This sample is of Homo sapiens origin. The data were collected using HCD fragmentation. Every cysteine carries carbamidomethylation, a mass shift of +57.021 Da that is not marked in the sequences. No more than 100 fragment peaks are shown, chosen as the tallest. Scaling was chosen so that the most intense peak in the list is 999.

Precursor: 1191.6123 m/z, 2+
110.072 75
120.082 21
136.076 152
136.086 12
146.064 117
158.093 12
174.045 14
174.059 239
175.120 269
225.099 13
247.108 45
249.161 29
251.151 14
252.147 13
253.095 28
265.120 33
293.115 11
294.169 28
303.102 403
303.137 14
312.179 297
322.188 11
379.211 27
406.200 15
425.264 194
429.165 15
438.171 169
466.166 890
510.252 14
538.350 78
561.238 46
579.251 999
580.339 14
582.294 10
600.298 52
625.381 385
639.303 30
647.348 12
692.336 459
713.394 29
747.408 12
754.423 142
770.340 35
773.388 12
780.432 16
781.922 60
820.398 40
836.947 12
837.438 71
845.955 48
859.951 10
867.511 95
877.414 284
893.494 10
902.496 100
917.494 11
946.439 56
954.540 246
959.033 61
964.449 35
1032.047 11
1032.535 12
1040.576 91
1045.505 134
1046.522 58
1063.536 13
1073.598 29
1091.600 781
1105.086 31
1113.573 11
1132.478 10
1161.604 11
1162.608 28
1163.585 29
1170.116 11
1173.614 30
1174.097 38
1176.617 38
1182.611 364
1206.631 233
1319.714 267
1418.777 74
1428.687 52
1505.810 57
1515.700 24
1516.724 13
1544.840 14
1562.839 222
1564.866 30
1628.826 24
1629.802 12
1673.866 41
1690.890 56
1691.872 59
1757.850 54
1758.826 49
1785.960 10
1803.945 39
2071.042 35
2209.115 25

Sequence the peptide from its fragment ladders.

In neutral form, the 2+ precursor at m/z 1191.6123 has a mass of 2381.210 Da.

y series | from C-terminus | start H2O + H+ (19.018):
y1 175.120: +156.102 = R
y2 312.179: +137.059 = H
y3 425.264: +113.085 = L/I
y4 538.350: +113.086 = L/I
y5 625.381: +87.031 = S
y6 754.423: +129.042 = E
y7 867.511: +113.088 = L/I
y8 954.540: +87.029 = S
y9 1091.600: +137.060 = H
y10 1206.631: +115.031 = D
y11 1319.714: +113.083 = L/I
y12 1418.777: +99.063 = V
y13 1505.810: +87.033 = S
y14 1562.839: +57.029 = G
y15 1690.890: +128.051 = Q
Remainder from the last y ion to MH+: 691.33 = an open gap

Beginning at a proton (1.007), read the b ions from the N-terminus:
b1 174.059: +173.052 = M with the terminal +42.01
b2 303.102: +129.043 = E
b3 466.166: +163.064 = Y
b4 579.251: +113.085 = L/I
b5 692.336: +113.085 = L/I
b6 820.398: +128.062 = Q
b7 877.414: +57.016 = G
b8 964.449: +87.035 = S
b10 1176.617: +212.168 = a gap (could be L/I + V, in either order)
b12 1428.687: +252.070 = a gap (could be D + H, in either order)
b(n) 1757.850: +329.163 = an open gap
b(n) 2071.042: +313.192 = an open gap
Delta (MH+ - H2O - last b): 293.16 = a gap (could be H + R, in either order)

The sequence assigned to this spectrum is (ac)-MEYLLQGSVLDHSLESLIHR, and its computed mass is 2381.205 Da. Caveat: nothing in these steps tells L from I.

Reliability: secure, 99%
Fragment ions: [(175.120, "y1"), (312.179, "y2"), (425.264, "y3"), (538.350, "y4"), (625.381, "y5"), (754.423, "y6"), (867.511, "y7"), (954.540, "y8"), (1091.600, "y9"), (1206.631, "y10"), (1319.714, "y11"), (1418.777, "y12"), (1505.810, "y13"), (1562.839, "y14"), (781.922, "y14(2+)"), (1690.890, "y15"), (845.955, "y15(2+)"), (902.496, "y16(2+)"), (959.033, "y17(2+)"), (1040.576, "y18(2+)"), (1105.086, "y19(2+)"), (174.059, "b1"), (303.102, "b2"), (466.166, "b3"), (579.251, "b4"), (692.336, "b5"), (820.398, "b6"), (877.414, "b7"), (964.449, "b8"), (1176.617, "b10"), (1428.687, "b12"), (1628.826, "b14"), (1757.850, "b15"), (2071.042, "b18"), (158.093, "y1-NH3"), (294.169, "y2-H2O"), (1073.598, "y9-H2O"), (1544.840, "y14-H2O"), (1673.866, "y15-NH3"), (836.947, "y15-H2O(2+)"), (837.438, "y15-NH3(2+)"), (1785.960, "y16-H2O"), (893.494, "y16-H2O(2+)"), (1032.047, "y18-NH3(2+)"), (561.238, "b4-H2O"), (946.439, "b8-H2O"), (1045.505, "b9-H2O"), (146.064, "a1"), (438.171, "a3"), (1182.611, "prec-H2O(2+)"), (225.099, "int HS"), (251.151, "int IH"), (253.095, "int DH"), (265.120, "int EY-CO"), (293.115, "int EY"), (406.200, "int EYL"), (110.072, "H immonium"), (136.076, "Y immonium")]